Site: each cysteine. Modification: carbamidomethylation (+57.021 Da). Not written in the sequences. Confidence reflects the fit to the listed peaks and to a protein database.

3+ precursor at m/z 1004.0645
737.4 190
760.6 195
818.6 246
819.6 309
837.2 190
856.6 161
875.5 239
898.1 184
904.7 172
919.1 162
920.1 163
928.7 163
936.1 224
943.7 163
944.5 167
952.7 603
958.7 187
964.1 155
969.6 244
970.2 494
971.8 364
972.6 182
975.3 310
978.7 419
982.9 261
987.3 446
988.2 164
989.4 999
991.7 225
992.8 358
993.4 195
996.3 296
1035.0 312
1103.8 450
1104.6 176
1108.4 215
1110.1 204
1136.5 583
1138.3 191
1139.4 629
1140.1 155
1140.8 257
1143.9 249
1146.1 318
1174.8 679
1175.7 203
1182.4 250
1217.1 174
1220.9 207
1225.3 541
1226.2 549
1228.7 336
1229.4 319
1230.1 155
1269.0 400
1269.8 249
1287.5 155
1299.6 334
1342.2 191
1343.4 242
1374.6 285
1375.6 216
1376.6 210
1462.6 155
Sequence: YGSSCPSGFSSGSIYWDDEDSYNMNGK (prob. 0.90)
Chemical formula: C128H176N32O49S2; Calculated mass: 3009.1705 Da; Intensity explained: 13%; Bonds covered: 8 of 26; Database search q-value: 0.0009; Neutral mass: 3009.172 Da; Order not fixed by the main ion series: Y1-C5, P6-S7, G8-G12, D18-K27
What each peak is: [(1287.5, "y11"), (737.4, "y12++ +W"), (875.5, "y14++ +IY"), (919.1, "y15++ +S"), (1136.5, "y20++"), (1228.7, "y22++ +PS"), (1374.6, "b14"), (920.1, "b17++ +YWD"), (1375.6, "b14 13C")]

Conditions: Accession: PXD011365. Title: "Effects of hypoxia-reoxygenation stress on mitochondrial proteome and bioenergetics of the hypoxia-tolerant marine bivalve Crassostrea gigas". Organism(s): Magallana gigas. Gill mitochondria isolated; total proteins separated by 1D PAGE and in-gel trypsin digested (LTQ Orbitrap Classic), or phosphoproteins enriched with Pro-Q Diamond, short 1D PAGE cleanup, in-gel digestion, StageTips; C18 nanoLC, data-dependent CID MS/MS on LTQ Orbitrap Velos. Proteolysis was carried out with trypsin. Fragments were measured at unit resolution, so match them within 0.5 m/z.